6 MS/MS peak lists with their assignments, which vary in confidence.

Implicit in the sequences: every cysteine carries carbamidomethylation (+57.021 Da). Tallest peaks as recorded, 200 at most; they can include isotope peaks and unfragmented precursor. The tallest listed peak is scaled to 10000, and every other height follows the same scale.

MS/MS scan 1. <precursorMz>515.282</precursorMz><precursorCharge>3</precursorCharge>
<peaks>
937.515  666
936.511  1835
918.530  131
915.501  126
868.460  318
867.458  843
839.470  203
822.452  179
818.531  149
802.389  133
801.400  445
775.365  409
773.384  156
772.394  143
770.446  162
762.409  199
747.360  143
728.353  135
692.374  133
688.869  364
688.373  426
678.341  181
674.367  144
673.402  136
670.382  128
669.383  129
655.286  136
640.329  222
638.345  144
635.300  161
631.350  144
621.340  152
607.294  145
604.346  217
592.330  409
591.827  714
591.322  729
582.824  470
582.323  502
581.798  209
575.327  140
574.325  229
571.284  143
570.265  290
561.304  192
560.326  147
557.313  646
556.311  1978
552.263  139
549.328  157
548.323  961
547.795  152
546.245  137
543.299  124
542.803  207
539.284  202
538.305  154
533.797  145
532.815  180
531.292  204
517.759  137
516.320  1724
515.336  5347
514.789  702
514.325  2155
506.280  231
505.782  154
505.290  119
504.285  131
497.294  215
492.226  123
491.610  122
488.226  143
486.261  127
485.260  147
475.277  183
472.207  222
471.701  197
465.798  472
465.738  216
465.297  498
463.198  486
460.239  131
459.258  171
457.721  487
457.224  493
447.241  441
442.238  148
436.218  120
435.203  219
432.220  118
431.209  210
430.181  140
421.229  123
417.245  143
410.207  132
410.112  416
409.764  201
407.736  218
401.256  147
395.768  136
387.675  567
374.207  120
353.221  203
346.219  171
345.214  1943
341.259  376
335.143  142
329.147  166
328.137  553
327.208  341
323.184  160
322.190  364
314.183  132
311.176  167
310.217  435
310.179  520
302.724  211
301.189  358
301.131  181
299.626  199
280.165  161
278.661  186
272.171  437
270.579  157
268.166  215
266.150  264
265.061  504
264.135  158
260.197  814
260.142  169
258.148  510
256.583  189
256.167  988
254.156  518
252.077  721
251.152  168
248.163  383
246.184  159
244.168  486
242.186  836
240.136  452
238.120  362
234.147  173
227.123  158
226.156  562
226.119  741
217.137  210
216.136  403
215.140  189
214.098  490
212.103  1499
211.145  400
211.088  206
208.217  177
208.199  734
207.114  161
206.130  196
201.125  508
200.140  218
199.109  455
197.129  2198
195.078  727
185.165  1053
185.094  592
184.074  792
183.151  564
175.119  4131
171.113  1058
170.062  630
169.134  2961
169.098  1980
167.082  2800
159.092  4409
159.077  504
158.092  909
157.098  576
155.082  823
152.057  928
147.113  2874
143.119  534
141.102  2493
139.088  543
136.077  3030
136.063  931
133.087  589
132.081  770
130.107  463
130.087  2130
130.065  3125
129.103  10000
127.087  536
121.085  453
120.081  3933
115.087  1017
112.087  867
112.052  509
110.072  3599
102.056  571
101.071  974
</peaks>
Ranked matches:
1) APVIKPS[+79.9663]TLPNPTK picked at isotope +1 - low, 55%
2) APVIKPST[+79.9663]LPNPTK picked at isotope +1 - low, 40%
These differ only in where the modification sits.
Species: Neurospora crassa
Labelled peaks under the best match: y1 +K = 147.113, y2 +T = 248.163, y3 +P = 345.214, y4 +N = 459.258, y5 +P = 556.311, y5++ = 278.661, y7 +TL = 770.446, y10++ +KPS[+79.9663] = 581.798, y11++ +I = 638.345, b2 +AP = 169.098, b3 +V = 268.166, y1-H2O = 129.103, y1-NH3 = 130.087, y5-H2O = 538.305, y5-NH3 = 539.284, y8-H3PO4 = 839.470, y9-H3PO4 = 936.511, y10-H3PO4++ = 532.815, b9-H2O++ = 485.260, a2 = 141.102, y1-H2O isotope = 130.107, y3 isotope = 346.219, y5 isotope = 557.313, y9-H3PO4 isotope = 937.515

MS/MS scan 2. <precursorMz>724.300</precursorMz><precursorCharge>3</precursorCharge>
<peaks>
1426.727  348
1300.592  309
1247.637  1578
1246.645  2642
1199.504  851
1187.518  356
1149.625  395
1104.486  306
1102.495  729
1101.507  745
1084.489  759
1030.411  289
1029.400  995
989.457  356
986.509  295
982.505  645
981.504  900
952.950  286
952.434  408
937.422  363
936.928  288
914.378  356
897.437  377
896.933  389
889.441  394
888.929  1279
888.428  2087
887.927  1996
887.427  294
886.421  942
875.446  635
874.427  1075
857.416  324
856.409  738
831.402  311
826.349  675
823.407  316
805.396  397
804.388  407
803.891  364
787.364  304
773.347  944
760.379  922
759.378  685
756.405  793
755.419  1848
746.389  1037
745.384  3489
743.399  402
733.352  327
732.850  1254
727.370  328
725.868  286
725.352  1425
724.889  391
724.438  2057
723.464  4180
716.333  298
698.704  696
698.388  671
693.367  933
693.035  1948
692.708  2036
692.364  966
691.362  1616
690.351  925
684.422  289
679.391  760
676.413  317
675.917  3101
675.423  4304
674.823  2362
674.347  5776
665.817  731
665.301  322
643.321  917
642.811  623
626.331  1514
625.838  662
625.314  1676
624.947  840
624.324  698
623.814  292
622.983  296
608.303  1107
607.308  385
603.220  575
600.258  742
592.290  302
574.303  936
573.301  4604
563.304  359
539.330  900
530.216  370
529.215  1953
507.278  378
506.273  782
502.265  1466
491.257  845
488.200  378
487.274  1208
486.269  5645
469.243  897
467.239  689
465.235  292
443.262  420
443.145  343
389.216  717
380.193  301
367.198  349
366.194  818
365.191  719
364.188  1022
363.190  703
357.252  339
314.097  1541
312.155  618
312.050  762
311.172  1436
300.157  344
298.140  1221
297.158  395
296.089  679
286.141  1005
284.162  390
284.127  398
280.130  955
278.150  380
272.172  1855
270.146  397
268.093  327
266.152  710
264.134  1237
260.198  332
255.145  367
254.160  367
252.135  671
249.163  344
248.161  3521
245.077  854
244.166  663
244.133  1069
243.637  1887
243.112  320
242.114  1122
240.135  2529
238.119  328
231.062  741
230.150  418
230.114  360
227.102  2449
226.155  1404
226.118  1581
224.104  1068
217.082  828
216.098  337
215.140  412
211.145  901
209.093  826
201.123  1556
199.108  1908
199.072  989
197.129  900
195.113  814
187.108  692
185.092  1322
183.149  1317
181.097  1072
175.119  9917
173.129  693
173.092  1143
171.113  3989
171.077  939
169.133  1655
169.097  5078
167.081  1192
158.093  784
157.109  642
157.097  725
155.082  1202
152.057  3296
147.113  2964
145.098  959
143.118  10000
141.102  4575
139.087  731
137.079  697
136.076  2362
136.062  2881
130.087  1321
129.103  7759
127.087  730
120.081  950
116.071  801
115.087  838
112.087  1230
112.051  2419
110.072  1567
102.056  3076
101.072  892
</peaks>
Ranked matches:
1) GLDDDKELT[+79.9663]DDEATSPVDR - fairly high, 90%
Modified residues: phosphorylation on T9
Formula: C84H136N23O42P
Matched intensity: 28%
Backbone bonds with an ion: 12 of 18
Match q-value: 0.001
Species: Neurospora crassa
Labelled peaks: y1 +R = 175.119, y3 +VD = 389.216, y3++ = 195.113, y4 +P = 486.269, y4++ = 243.637, y5 +S = 573.301, y6 +T = 674.347, y7 +A = 745.384, y8 +E = 874.427, y9 +D = 989.457, y10 +D = 1104.486, b2 +GL = 171.113, b3 +D = 286.141, b8 = 886.421, y1-H2O = 157.109, y1-NH3 = 158.093, y4-NH3 = 469.243, y5-H2O++ = 278.150, y7-H2O = 727.370, y7-H2O++ = 364.188, y8-H2O = 856.409, y11-H3PO4 = 1187.518, y12-H3PO4 = 1300.592, b10-H3PO4 = 1084.489, b11-H3PO4 = 1199.504, b11-H3PO4++ = 600.258, a2 = 143.118, int(SPV-H2O) = 266.152, int(SPV) = 284.162, int(PVD) = 312.155, int(DDKE) = 488.200, immonium E = 102.056, immonium R-NH3 = 112.087, y4 isotope = 487.274, y5 isotope = 574.303, y7 isotope = 746.389, y8-H2O isotope = 857.416, b8 isotope = 887.427

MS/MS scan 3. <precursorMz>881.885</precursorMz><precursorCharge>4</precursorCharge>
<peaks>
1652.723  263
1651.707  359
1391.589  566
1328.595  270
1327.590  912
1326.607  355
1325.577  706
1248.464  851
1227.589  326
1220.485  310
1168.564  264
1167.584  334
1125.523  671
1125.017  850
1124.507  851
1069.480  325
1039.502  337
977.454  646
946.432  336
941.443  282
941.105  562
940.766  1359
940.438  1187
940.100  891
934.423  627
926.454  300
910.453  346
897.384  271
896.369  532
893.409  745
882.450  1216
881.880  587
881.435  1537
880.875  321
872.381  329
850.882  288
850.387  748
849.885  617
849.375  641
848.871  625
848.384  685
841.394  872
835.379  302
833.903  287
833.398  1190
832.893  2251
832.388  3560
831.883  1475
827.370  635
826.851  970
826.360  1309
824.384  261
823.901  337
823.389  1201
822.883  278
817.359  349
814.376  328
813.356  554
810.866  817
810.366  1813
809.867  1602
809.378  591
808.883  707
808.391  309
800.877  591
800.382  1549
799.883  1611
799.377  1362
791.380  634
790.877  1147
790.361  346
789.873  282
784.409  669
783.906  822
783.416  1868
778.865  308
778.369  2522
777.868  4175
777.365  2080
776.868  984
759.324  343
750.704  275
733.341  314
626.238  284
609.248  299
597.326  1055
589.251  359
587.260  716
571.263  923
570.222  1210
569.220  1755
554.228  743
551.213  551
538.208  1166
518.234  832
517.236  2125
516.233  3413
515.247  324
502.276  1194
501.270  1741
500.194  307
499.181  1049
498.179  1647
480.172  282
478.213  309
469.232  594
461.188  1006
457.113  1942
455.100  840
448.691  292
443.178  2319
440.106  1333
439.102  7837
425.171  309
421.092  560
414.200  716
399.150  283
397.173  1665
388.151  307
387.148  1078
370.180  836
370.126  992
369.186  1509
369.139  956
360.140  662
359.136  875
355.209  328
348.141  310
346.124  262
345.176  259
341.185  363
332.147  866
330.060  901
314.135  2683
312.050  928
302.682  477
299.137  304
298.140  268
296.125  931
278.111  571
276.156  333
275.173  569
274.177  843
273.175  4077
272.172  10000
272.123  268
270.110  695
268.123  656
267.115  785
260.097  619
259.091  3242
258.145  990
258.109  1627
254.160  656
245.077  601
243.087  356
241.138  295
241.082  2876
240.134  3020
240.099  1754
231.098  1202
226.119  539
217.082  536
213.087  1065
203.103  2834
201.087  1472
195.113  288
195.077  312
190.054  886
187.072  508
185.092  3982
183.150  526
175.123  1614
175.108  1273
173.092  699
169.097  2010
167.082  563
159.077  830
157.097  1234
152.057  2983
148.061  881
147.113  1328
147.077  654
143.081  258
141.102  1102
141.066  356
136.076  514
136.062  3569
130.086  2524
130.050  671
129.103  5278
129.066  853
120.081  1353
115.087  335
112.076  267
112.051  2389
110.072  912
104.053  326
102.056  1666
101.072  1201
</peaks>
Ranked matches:
1) TTEEQPS[+79.9663]EEKPLEEKPAEEETVHEDTSSEK picked at isotope +2 - very low, 30%
2) TTEEQPSEEKPLEEKPAEEET[+79.9663]VHEDTSSEK picked at isotope +2 - very low, 15%
These differ only in where the modification sits.
Labelled peaks under the best match: y1 +K = 147.113, y2 +E = 276.156, y9++ = 516.233, b2 +TT = 203.103, b3 +E = 332.147, b4 +E = 461.188, b5 +Q = 589.251, y1-H2O = 129.103, y1-NH3 = 130.086, y2-H2O = 258.145, y3-H2O = 345.176, y3-H2O++ = 173.092, y23-H2O++ = 1326.607, y28-H2O++ = 1651.707, b2-H2O = 185.092, b3-H2O = 314.135, b4-H2O = 443.178, a2 = 175.108, immonium Q = 101.072, immonium E = 102.056, immonium H = 110.072

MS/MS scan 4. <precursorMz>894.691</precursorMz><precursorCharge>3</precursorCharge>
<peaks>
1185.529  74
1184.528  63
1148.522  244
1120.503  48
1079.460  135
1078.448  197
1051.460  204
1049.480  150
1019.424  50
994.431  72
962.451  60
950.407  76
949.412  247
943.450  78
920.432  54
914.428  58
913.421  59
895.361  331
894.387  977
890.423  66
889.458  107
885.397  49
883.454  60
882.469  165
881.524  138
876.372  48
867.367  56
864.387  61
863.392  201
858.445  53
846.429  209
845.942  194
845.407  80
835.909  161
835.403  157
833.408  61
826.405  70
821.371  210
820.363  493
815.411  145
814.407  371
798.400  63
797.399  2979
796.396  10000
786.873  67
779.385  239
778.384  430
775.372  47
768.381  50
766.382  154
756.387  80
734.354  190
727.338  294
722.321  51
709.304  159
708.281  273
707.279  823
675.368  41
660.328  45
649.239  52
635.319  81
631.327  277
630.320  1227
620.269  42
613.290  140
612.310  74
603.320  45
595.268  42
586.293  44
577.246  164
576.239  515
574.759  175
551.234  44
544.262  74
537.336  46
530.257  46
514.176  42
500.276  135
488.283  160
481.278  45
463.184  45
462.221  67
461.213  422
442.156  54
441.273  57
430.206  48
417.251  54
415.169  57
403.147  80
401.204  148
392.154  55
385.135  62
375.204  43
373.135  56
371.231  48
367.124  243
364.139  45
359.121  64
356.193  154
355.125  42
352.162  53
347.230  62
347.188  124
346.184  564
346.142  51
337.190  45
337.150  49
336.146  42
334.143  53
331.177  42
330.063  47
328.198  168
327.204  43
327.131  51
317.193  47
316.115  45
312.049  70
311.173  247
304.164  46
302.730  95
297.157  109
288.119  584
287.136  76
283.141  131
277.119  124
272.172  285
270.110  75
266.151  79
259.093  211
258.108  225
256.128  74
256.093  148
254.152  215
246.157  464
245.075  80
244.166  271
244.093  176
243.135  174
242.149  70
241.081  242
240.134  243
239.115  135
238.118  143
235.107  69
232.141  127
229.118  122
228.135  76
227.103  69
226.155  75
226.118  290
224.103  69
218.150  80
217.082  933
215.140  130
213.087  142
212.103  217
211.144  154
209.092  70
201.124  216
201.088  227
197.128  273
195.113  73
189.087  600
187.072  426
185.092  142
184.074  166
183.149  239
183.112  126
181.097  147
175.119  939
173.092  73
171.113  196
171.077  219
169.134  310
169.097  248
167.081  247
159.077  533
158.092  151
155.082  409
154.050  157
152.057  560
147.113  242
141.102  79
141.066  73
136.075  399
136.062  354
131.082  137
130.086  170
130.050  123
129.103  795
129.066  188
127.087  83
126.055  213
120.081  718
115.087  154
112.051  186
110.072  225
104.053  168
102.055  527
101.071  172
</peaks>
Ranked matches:
1) SEADFEKLEAES[+79.9663]GEEEIMDDNGR picked at isotope +2 - high, 99%
Modified residues: phosphorylation on S12
Formula: C105H163N28O50PS
Matched intensity: 20%
Backbone bonds with an ion: 14 of 22
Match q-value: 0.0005
Species: Neurospora crassa
Labelled peaks: y1 +R = 175.119, y2 +G = 232.141, y3 +N = 346.184, y4 +D = 461.213, y5 +D = 576.239, y6 +M = 707.279, y7 +I = 820.363, y8 +E = 949.412, y9 +E = 1078.448, b2 +SE = 217.082, b3 +A = 288.119, b4 +D = 403.147, b8 = 920.432, b9 +E = 1049.480, y1-NH3 = 158.092, b3-H2O = 270.110, b4-H2O = 385.135, a2 = 189.087, int(EAD) = 316.115, int(ADF) = 334.143, int(EKL) = 371.231, int(EADF) = 463.184, int(EKLE) = 500.276, immonium E = 102.055, immonium M = 104.053, immonium F = 120.081, y3 isotope = 347.188, y4 isotope = 462.221, y5 isotope = 577.246, y6 isotope = 708.281, y7 isotope = 821.371, y8 isotope = 950.407, y9 isotope = 1079.460

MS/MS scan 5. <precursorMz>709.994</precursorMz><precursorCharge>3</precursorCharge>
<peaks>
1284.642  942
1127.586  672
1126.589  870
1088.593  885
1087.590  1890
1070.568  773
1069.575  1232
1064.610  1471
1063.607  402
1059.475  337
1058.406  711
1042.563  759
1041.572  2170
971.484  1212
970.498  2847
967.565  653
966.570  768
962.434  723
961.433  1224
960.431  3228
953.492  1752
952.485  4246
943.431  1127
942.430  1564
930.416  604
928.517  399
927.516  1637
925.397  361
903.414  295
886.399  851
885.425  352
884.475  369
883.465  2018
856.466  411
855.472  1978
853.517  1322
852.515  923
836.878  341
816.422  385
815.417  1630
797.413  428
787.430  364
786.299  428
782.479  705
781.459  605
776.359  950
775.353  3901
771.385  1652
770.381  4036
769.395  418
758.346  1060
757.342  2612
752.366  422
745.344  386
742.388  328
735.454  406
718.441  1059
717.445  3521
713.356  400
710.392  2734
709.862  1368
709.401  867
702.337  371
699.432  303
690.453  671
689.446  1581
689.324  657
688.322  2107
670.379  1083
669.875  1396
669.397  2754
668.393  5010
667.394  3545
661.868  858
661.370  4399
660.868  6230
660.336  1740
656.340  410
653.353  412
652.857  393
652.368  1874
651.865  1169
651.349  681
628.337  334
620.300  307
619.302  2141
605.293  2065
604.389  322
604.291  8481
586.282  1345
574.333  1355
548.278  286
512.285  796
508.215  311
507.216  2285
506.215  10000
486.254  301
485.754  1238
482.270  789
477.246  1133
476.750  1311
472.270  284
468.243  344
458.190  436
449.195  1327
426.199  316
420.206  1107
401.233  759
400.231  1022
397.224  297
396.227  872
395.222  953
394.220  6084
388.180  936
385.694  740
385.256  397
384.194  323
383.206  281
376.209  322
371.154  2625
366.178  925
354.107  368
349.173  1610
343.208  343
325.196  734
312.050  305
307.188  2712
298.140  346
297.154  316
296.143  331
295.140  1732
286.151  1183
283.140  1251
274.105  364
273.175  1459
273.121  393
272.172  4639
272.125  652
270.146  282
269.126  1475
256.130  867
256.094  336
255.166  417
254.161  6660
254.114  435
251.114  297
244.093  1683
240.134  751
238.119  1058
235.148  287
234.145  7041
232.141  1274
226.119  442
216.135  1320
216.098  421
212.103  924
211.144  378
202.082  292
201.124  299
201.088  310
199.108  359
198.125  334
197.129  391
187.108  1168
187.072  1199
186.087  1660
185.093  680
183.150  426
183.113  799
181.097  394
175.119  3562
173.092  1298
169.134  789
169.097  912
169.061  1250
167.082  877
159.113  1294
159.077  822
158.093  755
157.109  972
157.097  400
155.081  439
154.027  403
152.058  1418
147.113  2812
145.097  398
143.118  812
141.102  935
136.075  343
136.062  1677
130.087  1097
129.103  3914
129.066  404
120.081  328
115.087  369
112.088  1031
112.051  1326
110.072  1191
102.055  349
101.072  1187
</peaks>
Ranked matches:
1) ERPVSSGGLSVGQSS[+79.9663]IGGCGR picked at isotope +1 - fairly high, 90%
2) ERPVSSGGLSVGQS[+79.9663]SIGGCGR picked at isotope +1 - very low, 5%
These differ only in where the modification sits.
Modified residues: phosphorylation on S15
Formula: C81H140N29O34PS
Matched intensity: 29%
Backbone bonds with an ion: 16 of 20
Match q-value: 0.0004
Species: Neurospora crassa
Labelled peaks under the best match: y1 +R = 175.119, y2 +G = 232.141, y4 +GC = 449.195, y5 +G = 506.215, y6 +I = 619.302, y7 +S[+79.9663] = 786.299, y10 +GQS = 1058.406, b2 +ER = 286.151, b3 +P = 383.206, b4 +V = 482.270, b6 +SS = 656.340, b7 +G = 713.356, b8 +G = 770.381, b8++ = 385.694, b9 +L = 883.465, b10 +S = 970.498, b10++ = 485.754, b11 +V = 1069.575, b12 +G = 1126.589, y1-H2O = 157.109, y1-NH3 = 158.093, y7-H3PO4 = 688.322, y8-H3PO4 = 775.353, y8-H3PO4++ = 388.180, y9-H3PO4 = 903.414, y10-H3PO4 = 960.431, b2-NH3 = 269.126, b3-NH3 = 366.178, b8-H2O = 752.366, b10-H2O = 952.485, b10-H2O++ = 476.750, a1 = 102.055, a8 = 742.388, a9 = 855.472, a11 = 1041.572, int(SGG) = 202.082, int(GQS) = 273.121, immonium Q = 101.072, immonium R-NH3 = 112.088, b10++ isotope = 486.254, y5 isotope = 507.216, y5 2nd isotope = 508.215, y6 isotope = 620.300, y7-H3PO4 isotope = 689.324, b8 isotope = 771.385, y8-H3PO4 isotope = 776.359, b9 isotope = 884.475, b10-H2O isotope = 953.492, y10-H3PO4 isotope = 961.433, y10-H3PO4 2nd isotope = 962.434, b12 isotope = 1127.586

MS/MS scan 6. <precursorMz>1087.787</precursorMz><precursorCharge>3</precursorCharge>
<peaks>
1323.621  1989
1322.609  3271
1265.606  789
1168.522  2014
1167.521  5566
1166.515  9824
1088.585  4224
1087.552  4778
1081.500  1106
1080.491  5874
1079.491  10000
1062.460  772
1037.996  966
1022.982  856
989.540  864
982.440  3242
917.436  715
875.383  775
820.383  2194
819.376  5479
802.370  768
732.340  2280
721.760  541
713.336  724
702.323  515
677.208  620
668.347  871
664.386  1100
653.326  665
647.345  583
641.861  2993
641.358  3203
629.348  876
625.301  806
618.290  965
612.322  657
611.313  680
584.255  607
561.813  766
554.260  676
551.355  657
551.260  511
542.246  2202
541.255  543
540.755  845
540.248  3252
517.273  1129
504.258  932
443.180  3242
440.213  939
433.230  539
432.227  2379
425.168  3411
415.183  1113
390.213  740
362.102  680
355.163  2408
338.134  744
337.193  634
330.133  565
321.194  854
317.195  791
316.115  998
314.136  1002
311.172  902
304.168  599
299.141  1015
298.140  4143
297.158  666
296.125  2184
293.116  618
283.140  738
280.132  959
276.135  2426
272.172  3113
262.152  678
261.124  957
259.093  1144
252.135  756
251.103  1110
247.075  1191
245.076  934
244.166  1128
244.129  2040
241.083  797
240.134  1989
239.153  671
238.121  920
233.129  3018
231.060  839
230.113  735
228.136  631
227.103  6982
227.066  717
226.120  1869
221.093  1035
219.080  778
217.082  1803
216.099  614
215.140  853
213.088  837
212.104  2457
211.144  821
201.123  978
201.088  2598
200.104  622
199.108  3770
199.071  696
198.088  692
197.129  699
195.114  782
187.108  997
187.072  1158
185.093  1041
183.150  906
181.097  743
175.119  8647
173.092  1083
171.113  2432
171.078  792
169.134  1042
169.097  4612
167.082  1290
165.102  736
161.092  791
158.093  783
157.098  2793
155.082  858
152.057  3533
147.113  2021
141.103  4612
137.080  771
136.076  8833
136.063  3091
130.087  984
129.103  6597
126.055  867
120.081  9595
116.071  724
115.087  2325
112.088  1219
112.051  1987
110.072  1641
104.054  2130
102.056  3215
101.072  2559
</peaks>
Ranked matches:
1) VGFQKS[+79.9663]PNAMDMDDGTYGVSPYSNNNNTR picked at isotope +2 - fairly high, 95%
Modified residues: phosphorylation on S6
Formula: C132H200N39O52PS2
Matched intensity: 52%
Backbone bonds with an ion: 14 of 28
Species: Neurospora crassa
Labelled peaks: y1 +R = 175.119, y3 +NT = 390.213, y4 +N = 504.258, y5 +N = 618.290, y6 +N = 732.340, y7 +S = 819.376, y8 +Y = 982.440, y9 +P = 1079.491, y9++ = 540.248, y10 +S = 1166.515, y11 +V = 1265.606, y12 +G = 1322.609, b2 +VG = 157.098, b3 +F = 304.168, b4 +Q = 432.227, y1-NH3 = 158.093, y9-NH3 = 1062.460, b6-H3PO4 = 629.348, b6-H2O++ = 355.163, b13-H3PO4++ = 702.323, a2 = 129.103, int(SP-H2O) = 167.082, int(VS-H2O) = 169.097, int(SP) = 185.093, int(VS) = 187.108, int(NT-H2O) = 198.088, int(PN) = 212.104, int(NT) = 216.099, int(MD-CO) = 219.080, int(YG) = 221.093, int(GVS-H2O) = 226.120, int(DD) = 231.060, int(PY-CO) = 233.129, int(GVS) = 244.129, int(MD) = 247.075, int(YS) = 251.103, int(PY) = 261.124, int(FQ) = 276.135, int(PNA) = 283.140, int(DMD) = 362.102, immonium Q = 101.072, immonium M = 104.054, immonium R-NH3 = 112.088, immonium F = 120.081, immonium Y = 136.076, immonium Y isotope = 137.080, b4 isotope = 433.230, y7 isotope = 820.383, y9 isotope = 1080.491, y9 2nd isotope = 1081.500, y10 isotope = 1167.521, y10 2nd isotope = 1168.522, y12 isotope = 1323.621

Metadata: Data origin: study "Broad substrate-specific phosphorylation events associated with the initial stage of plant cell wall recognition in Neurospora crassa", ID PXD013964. The sample derives from Neurospora crassa. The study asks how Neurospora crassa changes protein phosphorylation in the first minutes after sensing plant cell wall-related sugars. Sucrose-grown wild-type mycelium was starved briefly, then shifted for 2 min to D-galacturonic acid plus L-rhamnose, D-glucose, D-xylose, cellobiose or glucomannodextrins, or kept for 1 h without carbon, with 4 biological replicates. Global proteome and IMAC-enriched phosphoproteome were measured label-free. Proteolysis was carried out with trypsin. Data acquired on Q Exactive.